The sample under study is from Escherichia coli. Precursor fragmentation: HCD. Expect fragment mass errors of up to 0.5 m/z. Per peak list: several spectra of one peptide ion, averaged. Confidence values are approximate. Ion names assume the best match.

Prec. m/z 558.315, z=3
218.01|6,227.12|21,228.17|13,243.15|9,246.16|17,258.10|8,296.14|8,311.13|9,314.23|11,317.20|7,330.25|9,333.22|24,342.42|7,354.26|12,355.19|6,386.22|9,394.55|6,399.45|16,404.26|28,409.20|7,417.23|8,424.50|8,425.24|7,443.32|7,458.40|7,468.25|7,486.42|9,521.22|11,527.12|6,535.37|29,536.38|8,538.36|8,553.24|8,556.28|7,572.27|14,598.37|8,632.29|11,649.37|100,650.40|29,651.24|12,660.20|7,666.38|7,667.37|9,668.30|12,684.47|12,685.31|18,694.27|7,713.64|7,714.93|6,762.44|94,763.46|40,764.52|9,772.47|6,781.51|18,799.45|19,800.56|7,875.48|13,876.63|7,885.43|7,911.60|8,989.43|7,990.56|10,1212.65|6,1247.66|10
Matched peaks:
- y2 +VK, 246.16
- y3 +S, 333.22
- y4 +A, 404.26
- y5 +M, 535.37
- y6 +N, 649.37
- y7 +L, 762.44
- y8 +L, 875.48
- y9 +N, 989.43
- b2 +IL, 227.12
- b3 +S, 314.23
- b5 +LE, 556.28
- b6 +Q, 684.47
- b8 +NL, 911.60
- y4-18, 386.22
- y6-17, 632.29
- y9-18^2+, 486.42
- b3-18, 296.14
- b4-18, 409.20
- b5-18, 538.36
- b6-18, 666.38
- b6-17, 667.37
- y5 M+1, 536.38
- y6 M+1, 650.40
- y7 M+1, 763.46
- y8 M+1, 876.63
Call: ILSLEQNLLNMASVK (0.99)
Mods: none
Molecular formula: C73H129N19O23S
Calculated monoisotopic mass: 1671.9229 Da
Protein match: Lipopolysaccharide core heptose(I) kinase WaaP (waaP, P25741)